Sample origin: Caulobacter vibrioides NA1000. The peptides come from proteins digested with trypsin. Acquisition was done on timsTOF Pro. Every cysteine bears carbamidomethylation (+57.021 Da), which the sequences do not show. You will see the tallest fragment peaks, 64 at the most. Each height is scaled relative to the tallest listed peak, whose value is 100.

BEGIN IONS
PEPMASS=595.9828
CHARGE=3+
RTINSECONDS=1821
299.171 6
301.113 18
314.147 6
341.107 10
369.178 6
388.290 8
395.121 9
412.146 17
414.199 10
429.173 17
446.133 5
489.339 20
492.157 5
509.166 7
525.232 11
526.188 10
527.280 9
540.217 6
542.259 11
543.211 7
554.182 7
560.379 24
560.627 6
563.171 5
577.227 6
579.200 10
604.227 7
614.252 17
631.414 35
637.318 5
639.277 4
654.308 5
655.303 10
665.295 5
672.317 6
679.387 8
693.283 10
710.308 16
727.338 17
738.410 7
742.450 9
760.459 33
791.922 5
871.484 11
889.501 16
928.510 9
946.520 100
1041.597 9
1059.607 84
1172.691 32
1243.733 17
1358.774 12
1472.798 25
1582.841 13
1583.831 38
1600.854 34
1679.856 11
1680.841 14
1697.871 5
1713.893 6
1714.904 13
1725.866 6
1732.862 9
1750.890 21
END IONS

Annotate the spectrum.
946.520  y9+
1059.607  y10+
1583.831  y15-NH3+
631.414  y6+
1600.854  y15+
760.459  y7+
1172.691  y11+
1472.798  y14+
560.379  y5+
489.339  y4+
301.113  internal-DNA
429.173  b4+
614.252  b6+
412.146  b4-NH3+
727.338  b7+
1243.733  y12+
710.308  b7-NH3+
889.501  y8+
1582.841  y15-H2O+
1714.904  y16+
871.484  y8-H2O+
414.199  internal-DNAL
526.188  b5-NH3+
742.450  y7-H2O+
928.510  y9-H2O+
1041.597  y10-H2O+
679.387  y13++
388.290  y3+
543.211  b5+
314.147  b3+
299.171  internal-NAL
1697.871  y16-NH3+
791.922  y15-H2O++

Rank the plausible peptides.
1) ANQDNALLGEEAATLKK (0.99)

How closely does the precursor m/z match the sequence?
The theoretical value, m/z 595.9829, yields a relative error of -0.2 ppm.

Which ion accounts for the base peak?
The ion y9+ accounts for m/z 946.520: the last 9 residues (GEEAATLKK), charge 1+.

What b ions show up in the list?
b3, b4, b5, b6 and b7.

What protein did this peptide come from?
Intermediate filament-like cell shape determinant creS (creS, A0A0H3CD98), residues 202 to 218.